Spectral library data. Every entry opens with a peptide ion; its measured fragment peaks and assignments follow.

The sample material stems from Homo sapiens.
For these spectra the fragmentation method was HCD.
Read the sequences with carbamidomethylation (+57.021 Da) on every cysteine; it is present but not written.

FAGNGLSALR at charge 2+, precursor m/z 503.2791
-----
120.082 918 [imm(F)]
129.103 15
136.077 49
158.094 11 [y1-NH3]
172.073 15 [GN internal]
175.120 96 [y1]
191.119 587 [a2]
201.125 11 [LS internal]
207.114 33
217.098 16
219.114 284 [b2]
229.097 15 [GNG internal]
271.178 26 [y2-NH3]
276.136 56 [b3]
288.205 29 [y2]
297.159 40
299.063 43
301.190 30
345.158 38
359.243 70 [y3]
368.196 32
373.155 29 [b4-NH3]
376.709 38
385.224 20 [y8-H2O++]
402.180 16
405.993 11
420.741 10 [y9-H2O++]
421.237 10 [y9-NH3++]
429.248 15 [y4-NH3]
430.174 33 [b5-NH3]
434.738 39
446.275 343 [y4]
494.272 29 [prec-H2O++]
559.360 126 [y5]
602.255 25
616.382 305 [y6]
695.376 12
713.392 26 [y7-NH3]
719.416 23
729.369 12
730.427 136 [y7]
752.408 12
765.322 14
769.439 41 [y8-H2O]
770.420 190 [y8-NH3]
787.448 1000 [y8]
793.428 32
798.421 14
841.464 86 [y9-NH3]
858.484 314 [y9]
869.464 15
-----
Assignment confidence: near certain, 99%

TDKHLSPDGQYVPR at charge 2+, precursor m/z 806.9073
-----
110.071 194 [imm(H)]
112.087 22 [imm(R-NH3)]
129.102 427
175.119 62 [y1]
201.123 26 [LS internal]
217.081 26 [b2]
223.155 201 [HL-CO internal]
226.118 56
229.118 32
231.124 545
244.129 54 [DK internal]
248.150 44
251.150 309 [HL internal]
255.145 84 [y2-NH3]
266.161 60 [KH internal]
269.161 21
272.171 211 [y2]
279.144 21
290.161 60
302.161 25
320.171 39 [HLS-H2O internal]
327.166 50 [b3-H2O]
338.182 66 [HLS internal]
345.176 61 [b3]
351.249 19
358.160 28
361.234 24
371.239 52 [y3]
379.244 72 [KHL internal]
398.166 29 [PDGQ internal]
420.198 28
438.244 49
446.214 52
448.266 20
454.240 54 [a4]
464.224 604 [b4-H2O]
466.276 41 [KHLS internal]
482.235 126 [b4]
522.267 26
534.304 42 [y4]
561.227 25 [PDGQY internal]
567.324 92 [a5]
577.308 40 [b5-H2O]
595.319 226 [b5]
634.820 30 [y11++]
648.262 23
654.357 33 [a6]
660.298 42 [PDGQYV internal]
664.341 48 [b6-H2O]
682.350 127 [b6]
719.382 450 [y6]
747.330 37
834.409 50 [y7]
899.430 19
931.461 699 [y8]
988.482 34
1000.482 37 [y9-H2O]
1018.493 1000 [y9]
1041.508 20
1113.568 29 [y10-H2O]
1131.577 630 [y10]
1156.530 37
1268.636 181 [y11]
1341.642 25 [b12]
-----
Assignment confidence: near certain, 99%